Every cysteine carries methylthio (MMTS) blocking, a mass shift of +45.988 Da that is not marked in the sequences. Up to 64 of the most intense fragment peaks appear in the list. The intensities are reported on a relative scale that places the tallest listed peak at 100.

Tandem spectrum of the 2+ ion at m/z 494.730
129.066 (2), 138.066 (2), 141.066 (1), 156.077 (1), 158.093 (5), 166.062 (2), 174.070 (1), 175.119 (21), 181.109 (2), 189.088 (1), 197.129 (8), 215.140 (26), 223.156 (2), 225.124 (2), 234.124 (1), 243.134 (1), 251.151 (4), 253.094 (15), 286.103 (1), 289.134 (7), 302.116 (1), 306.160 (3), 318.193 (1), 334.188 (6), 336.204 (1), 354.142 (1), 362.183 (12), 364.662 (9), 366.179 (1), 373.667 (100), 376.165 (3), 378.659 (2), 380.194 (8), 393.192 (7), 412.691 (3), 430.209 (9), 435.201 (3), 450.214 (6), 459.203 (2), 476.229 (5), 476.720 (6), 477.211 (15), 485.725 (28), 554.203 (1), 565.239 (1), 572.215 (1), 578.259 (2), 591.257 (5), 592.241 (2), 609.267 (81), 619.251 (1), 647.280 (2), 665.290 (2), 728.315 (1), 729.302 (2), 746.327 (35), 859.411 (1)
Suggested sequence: ELHDTSMR - firm
Elemental formula: C39H65N13O15S; Calculated mass: 987.4444 Da; Intensity explained: 88%; Backbone bonds with an ion: 6 of 7; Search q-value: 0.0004; Precursor neutral mass: 987.445 Da; Cleavage: one end was not made by the enzyme; Order not fixed by the main ion series: D4-T5
Interpreted peaks: y(1) at 175.12, y(2) at 306.16, y(3) at 393.19, y(5) at 609.27, y(6) at 746.33, y(6)^2+ at 373.67, y(7) at 859.41, y(7)^2+ at 430.21, b(2) at 243.13, b(3) at 380.19, y(1)-NH3 at 158.09, y(2)-NH3 at 289.13, y(3)-NH3 at 376.17, y(4)-H2O at 476.23, y(5)-H2O at 591.26, y(5)-NH3 at 592.24, y(6)-H2O at 728.32, y(6)-NH3 at 729.30, y(6)-H2O^2+ at 364.66, b(2)-H2O at 225.12, b(3)-H2O at 362.18, b(4)-H2O at 477.21, b(5)-H2O at 578.26, b(6)-H2O at 665.29, a(2) at 215.14, precursor-H2O^2+ at 485.73, int. TS at 189.09, int. LH-CO at 223.16, int. LH at 251.15, int. HD at 253.09, int. HDT at 354.14, int. LHD at 366.18

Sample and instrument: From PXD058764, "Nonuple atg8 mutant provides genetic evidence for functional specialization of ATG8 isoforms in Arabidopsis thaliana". The sample was obtained from Arabidopsis thaliana. The sample: strain: Col-0; material: seedlings, 7-day-old; extract: streptavidin pull-down of biotinylated proteins, on-bead trypsin digest. Proteins were proteolysed with trypsin. Precursors were fragmented using HCD; instrument: Orbitrap Exploris 480.